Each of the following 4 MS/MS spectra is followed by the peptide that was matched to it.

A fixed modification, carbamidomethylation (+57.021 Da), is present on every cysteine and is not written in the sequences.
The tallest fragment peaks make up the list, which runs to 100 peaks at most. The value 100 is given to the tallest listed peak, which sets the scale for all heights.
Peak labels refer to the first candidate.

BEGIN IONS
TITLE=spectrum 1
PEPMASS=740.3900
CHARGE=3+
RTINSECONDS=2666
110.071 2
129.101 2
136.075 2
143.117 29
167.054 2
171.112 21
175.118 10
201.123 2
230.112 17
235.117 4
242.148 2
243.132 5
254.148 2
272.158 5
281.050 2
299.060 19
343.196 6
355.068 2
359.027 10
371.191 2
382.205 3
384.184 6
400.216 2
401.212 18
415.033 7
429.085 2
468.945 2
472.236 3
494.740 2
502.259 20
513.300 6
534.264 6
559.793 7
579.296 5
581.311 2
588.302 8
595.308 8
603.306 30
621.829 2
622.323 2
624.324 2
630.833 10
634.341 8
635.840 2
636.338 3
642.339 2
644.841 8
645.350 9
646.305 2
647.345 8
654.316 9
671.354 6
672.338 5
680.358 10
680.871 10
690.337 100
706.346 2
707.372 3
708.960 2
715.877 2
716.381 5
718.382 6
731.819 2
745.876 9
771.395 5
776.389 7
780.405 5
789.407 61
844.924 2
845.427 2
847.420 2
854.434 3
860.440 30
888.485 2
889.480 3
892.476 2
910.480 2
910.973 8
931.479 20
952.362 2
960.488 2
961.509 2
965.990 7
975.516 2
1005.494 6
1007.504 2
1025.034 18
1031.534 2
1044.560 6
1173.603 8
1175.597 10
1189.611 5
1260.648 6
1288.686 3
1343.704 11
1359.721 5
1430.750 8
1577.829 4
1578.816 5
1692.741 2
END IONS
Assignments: {"y1+ +R": 175.118, "y3+ +PE": 401.212, "y4+ +T": 502.259, "y5+ +T": 603.306, "y6+ +S": 690.337, "y7+ +V": 789.407, "y8+ +A": 860.440, "y9+ +A": 931.479, "y10+ +L": 1044.560, "y11+ +E": 1173.603, "y13+ +GL": 1343.704, "y15+ +PH": 1577.829, "y17++ +LE": 910.480, "y19++ +TQ": 1025.034, "b2+ +AV": 171.112, "b3+ +T": 272.158, "b4+ +Q": 400.216, "b5+ +L": 513.300, "b6+ +E": 642.339, "b11+": 1175.597, "b11++": 588.302, "b12+ +L": 1288.686, "b12++": 644.841, "b13+ +A": 1359.721, "b13++": 680.358, "b14+ +A": 1430.750, "b14++": 715.877, "y3-NH3+": 384.184, "y7-H2O+": 771.395, "y15-H2O++": 780.405, "y16-H2O++": 844.924, "y16-NH3++": 845.427, "y18-NH3++": 965.990, "b3-H2O+": 254.148, "b4-H2O+": 382.205, "b6-H2O+": 624.324, "b11-H2O++": 579.296, "b12-H2O++": 635.840, "b12-NH3++": 636.338, "b13-H2O++": 671.354, "b14-NH3++": 707.372, "a2+": 143.117, "int. VT": 201.123, "int. TQ": 230.112, "int. PH": 235.117, "int. QL": 242.148, "int. LE": 243.132, "int. TQL": 343.196, "int. QLE": 371.191, "int. TQLE": 472.236, "int. PHGLE": 534.264, "int. PHGLEL": 647.345, "immonium H": 110.071}
Likeliest peptide: AVTQLEPHGLELAAVSTTPER (prob. 99%)
Elemental formula: C96H159N27O33; Intensity explained: 73%

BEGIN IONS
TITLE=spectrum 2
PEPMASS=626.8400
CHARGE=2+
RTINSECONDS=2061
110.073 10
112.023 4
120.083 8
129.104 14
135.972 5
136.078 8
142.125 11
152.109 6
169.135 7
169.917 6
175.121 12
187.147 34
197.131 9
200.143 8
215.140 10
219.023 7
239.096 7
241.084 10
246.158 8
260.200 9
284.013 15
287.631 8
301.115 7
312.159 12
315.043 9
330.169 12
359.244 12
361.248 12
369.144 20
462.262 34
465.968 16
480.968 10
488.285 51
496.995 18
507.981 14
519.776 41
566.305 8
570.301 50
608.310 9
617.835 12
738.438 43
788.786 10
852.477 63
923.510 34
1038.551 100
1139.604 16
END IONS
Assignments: {"y1+ +R": 175.121, "y2+ +A": 246.158, "y3+ +L": 359.244, "y4+ +E": 488.285, "y6+ +IH": 738.438, "y7+ +N": 852.477, "y8+ +A": 923.510, "y8++": 462.262, "y9+ +D": 1038.551, "y9++": 519.776, "y10+ +T": 1139.604, "y10++": 570.301, "b2+ +LT": 215.140, "b3+ +D": 330.169, "y5-NH3+": 608.310, "b2-H2O+": 197.131, "b3-H2O+": 312.159, "a2+": 187.147, "prec-H2O++": 617.835, "int. DAN": 301.115, "immonium H": 110.073}
Likeliest peptide: LTDANIHELAR (prob. 99%)
Elemental formula: C53H89N17O18; Intensity explained: 70%

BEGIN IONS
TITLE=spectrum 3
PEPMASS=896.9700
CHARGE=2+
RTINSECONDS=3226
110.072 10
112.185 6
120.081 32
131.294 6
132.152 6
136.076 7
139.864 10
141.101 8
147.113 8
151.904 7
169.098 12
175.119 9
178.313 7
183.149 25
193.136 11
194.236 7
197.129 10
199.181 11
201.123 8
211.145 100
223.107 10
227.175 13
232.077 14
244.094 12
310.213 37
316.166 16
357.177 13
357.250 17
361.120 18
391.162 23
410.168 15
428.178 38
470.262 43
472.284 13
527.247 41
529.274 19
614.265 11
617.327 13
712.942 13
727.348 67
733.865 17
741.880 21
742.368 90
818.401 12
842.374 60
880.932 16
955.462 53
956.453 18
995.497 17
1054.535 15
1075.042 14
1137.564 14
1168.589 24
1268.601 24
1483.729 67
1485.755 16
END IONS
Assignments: {"y1+ +K": 147.113, "y8+": 727.348, "y9+ +N[Deamidated]": 842.374, "y10+ +I": 955.462, "y11+ +V": 1054.535, "y15+": 1483.729, "y15++": 742.368, "b2+ +LP": 211.145, "b3+ +V": 310.213, "y15-NH3++": 733.865, "b2-H2O+": 193.136, "a2+": 183.149, "int. PA-CO": 141.101, "int. PA": 169.098, "int. PV": 197.129, "int. PAF": 316.166, "int. PAFNV": 529.274, "immonium H": 110.072, "immonium F": 120.081}
Likeliest peptide: LPVPAFNVIN[Deamidated]GGSHAGNK (prob. 90%)
Elemental formula: C80H125N23O24; Intensity explained: 54%

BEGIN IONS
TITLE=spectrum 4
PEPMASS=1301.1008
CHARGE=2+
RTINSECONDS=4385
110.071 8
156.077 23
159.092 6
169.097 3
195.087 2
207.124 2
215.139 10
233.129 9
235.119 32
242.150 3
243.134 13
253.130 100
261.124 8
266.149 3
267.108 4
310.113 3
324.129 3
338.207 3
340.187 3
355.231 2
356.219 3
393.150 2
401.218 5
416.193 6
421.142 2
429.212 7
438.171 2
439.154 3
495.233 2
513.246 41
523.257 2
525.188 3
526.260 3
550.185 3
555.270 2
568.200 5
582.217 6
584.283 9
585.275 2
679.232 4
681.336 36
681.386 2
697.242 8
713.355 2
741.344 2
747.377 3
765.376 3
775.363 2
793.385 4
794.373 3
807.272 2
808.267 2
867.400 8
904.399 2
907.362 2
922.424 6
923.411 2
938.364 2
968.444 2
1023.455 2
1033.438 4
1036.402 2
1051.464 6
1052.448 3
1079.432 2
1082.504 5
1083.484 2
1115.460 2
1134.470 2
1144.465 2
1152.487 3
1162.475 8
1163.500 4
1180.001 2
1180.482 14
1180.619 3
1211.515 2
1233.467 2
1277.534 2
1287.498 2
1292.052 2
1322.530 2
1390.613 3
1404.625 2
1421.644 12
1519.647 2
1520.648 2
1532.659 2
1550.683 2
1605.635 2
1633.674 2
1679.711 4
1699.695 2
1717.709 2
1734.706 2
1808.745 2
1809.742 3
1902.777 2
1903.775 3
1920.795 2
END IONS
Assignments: {"y1+ +H": 156.077, "y2+ +P": 253.130, "y3+ +Y": 416.193, "y4+ +P": 513.246, "y5+ +A": 584.283, "y6+ +P": 681.336, "y9+ +NTW": 1082.504, "b2+ +EI": 243.134, "b3+ +I": 356.219, "b7+": 793.385, "b8+ +E": 922.424, "b9+ +E": 1051.464, "y2-H2O+": 235.119, "y4-H2O+": 495.233, "b3-H2O+": 338.207, "a2+": 215.139, "int. PA": 169.097, "int. GH": 195.087, "int. PY-CO": 233.129, "int. IQ": 242.150, "int. PY": 261.124, "int. PAP": 266.149, "int. HE": 267.108, "int. N[Deamidated]GH": 310.113, "int. GHE": 324.129, "int. EPL": 340.187, "int. IIQ": 355.231, "int. PAPY": 429.212, "int. QN[Deamidated]GH": 438.171, "int. N[Deamidated]GHE": 439.154, "immonium H": 110.071, "immonium W": 159.092}
Likeliest peptide: EIIQN[Deamidated]GHEEEPLENTWPAPYPH (prob. 90%) or EIIQ[Deamidated]NGHEEEPLENTWPAPYPH (prob. 10%)
These differ only in where the modification sits.
Elemental formula: C117H165N29O39; Intensity explained: 64%

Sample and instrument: Species of origin: Homo sapiens. Fragment ions were generated by HCD.